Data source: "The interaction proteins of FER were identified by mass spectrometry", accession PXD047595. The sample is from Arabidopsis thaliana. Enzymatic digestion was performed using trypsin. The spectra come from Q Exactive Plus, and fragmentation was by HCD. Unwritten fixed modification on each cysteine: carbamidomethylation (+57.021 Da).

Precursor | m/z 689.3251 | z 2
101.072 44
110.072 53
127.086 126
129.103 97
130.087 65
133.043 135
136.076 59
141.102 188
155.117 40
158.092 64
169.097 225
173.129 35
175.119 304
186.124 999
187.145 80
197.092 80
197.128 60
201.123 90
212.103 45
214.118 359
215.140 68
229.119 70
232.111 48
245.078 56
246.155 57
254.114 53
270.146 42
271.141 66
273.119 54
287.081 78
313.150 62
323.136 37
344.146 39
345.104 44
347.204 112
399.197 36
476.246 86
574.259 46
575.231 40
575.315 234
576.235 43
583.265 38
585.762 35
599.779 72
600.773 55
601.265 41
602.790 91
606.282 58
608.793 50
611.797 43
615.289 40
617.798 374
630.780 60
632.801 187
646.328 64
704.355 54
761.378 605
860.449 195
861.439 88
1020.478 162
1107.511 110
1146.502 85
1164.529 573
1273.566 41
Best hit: NVGSCVGEVETAR
Certainty: near certain
Molecular formula: C54H92N18O22S
Share of listed intensity explained: 58%
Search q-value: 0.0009
Fragment matches:
101.072 44 ?
110.072 53 ?
127.086 126 ?
129.103 97 ?
130.087 65 ?
133.043 135 imm. C(cam)
136.076 59 ?
141.102 188 ?
155.117 40 ?
158.092 64 y1-NH3
169.097 225 ?
173.129 35 ?
175.119 304 y1
186.124 999 a2
187.145 80 ?
197.092 80 b2-NH3
197.128 60 ?
201.123 90 internal EV-CO
212.103 45 ?
214.118 359 b2
215.140 68 ?
229.119 70 internal EV
232.111 48 ?
245.078 56 ?
246.155 57 y2
254.114 53 b3-NH3
270.146 42 ?
271.141 66 b3
273.119 54 ?
287.081 78 ?
313.150 62 ?
323.136 37 ?
344.146 39 ?
345.104 44 ?
347.204 112 y3
399.197 36 ?
476.246 86 y4
574.259 46 y11-NH3(2+)
575.231 40 ?
575.315 234 y5
576.235 43 ?
583.265 38 ?
585.762 35 ?
599.779 72 ?
600.773 55 ?
601.265 41 ?
602.790 91 ?
606.282 58 ?
608.793 50 ?
611.797 43 ?
615.289 40 ?
617.798 374 ?
630.780 60 ?
632.801 187 ?
646.328 64 ?
704.355 54 y6
761.378 605 y7
860.449 195 y8
861.439 88 ?
1020.478 162 y9
1107.511 110 y10
1146.502 85 ?
1164.529 573 y11
1273.566 41 ?